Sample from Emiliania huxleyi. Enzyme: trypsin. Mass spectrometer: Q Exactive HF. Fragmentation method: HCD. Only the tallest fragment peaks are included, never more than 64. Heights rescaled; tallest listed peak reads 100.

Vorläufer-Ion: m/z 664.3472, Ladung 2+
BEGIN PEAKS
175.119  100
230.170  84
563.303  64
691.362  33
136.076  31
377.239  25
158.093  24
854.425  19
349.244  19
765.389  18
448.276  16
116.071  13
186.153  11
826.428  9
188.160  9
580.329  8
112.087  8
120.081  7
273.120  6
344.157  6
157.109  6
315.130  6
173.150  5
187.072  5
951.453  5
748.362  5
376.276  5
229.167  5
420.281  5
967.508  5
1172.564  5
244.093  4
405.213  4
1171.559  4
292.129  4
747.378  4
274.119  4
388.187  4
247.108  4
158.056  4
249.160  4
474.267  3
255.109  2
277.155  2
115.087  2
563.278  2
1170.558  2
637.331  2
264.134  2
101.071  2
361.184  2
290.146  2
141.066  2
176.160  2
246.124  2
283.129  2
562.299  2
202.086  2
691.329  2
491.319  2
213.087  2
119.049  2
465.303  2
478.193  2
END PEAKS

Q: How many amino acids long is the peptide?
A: It has 9 residues.

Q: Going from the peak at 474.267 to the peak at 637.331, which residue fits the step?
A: Measured gap 163.064 versus residue mass 163.063: a match to tyrosine (Y).

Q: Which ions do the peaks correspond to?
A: y1 175.119, y2 290.146, y3 361.184, y4 474.267, y5 637.331, y6 765.389, y8 951.453, b1 377.239, b2 448.276, b3 563.303, b4 691.362, b5 854.425, b6 967.508, y1-H2O 157.109, y1-NH3 158.093, y2-NH3 273.120, y3-NH3 344.157, y6-H2O 747.378, y6-NH3 748.362, a1 349.244, a2 420.281, a5 826.428, internal-AD 187.072, internal-DQ 244.093, internal-YI-CO 249.160, internal-QY-CO 264.134, internal-YI 277.155, internal-QY 292.129, internal-ADQ 315.130, internal-QYI 405.213, internal-ADQY 478.193, imm. Q 101.071, imm. R-NH3 112.087, imm. F 120.081, imm. Y 136.076, cleaved tag 230.170

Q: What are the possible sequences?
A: (+229.16)-FADQYIADR
Certainty: confident
Competing matches: nothing close